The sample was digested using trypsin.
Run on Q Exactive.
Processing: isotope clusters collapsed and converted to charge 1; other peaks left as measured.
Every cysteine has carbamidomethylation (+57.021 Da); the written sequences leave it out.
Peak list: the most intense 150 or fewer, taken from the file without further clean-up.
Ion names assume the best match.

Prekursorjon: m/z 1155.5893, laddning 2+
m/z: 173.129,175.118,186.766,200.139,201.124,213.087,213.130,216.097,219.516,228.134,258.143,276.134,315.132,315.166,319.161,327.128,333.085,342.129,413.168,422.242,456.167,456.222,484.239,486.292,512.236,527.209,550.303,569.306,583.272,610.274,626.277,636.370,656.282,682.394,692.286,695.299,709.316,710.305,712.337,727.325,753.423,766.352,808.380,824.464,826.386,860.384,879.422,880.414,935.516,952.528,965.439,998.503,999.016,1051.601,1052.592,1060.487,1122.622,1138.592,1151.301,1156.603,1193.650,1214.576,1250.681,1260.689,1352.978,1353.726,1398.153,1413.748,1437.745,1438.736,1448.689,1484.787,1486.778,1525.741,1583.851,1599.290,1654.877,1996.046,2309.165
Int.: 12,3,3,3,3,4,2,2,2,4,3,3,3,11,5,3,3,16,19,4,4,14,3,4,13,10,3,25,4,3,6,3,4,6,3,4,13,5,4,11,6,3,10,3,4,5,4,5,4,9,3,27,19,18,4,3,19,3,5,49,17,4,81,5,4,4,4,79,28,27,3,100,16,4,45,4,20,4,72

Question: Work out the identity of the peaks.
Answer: 173.129 (a2); 200.139 (int. IN-28); 201.124 (b2); 213.087 (int. PD); 228.134 (int. IN); 315.166 (b3); 319.161 (y3); 327.128 (int. NPD); 342.129 (int. PDE); 413.168 (int. PDEA); 456.222 (y4); 512.236 (int. PDEAV); 569.306 (y5); 583.272 (int. PDEAVA); 656.282 (b6); 682.394 (y6); 709.316 (b7-18); 710.305 (b7-17); 727.325 (b7); 753.423 (y7); 808.380 (b8-18); 824.464 (y8); 826.386 (b8); 879.422 (b9-18); 880.414 (b9-17); 952.528 (y9); 998.503 (y20^2+); 1051.601 (y10); 1060.487 (b10); 1122.622 (y11); 1193.650 (y12); 1250.681 (y13); 1413.748 (y14); 1484.787 (y15); 1583.851 (y16); 1654.877 (y17); 1996.046 (y20)

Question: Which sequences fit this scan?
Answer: SINPDEAVAYGAAVQAAILHGDK, 99%

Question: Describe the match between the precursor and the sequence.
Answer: That is an error of -0.5 ppm, since the calculated m/z is 1155.5899.

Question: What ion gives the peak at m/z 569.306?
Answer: Ion y5 is the peak at m/z 569.306: the last 5 residues (LHGDK), charge 1+.

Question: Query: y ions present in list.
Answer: y3, y4, y5, y6, y7, y8, y9, y10, y11, y12, y13, y14, y15, y16, y17 and y20.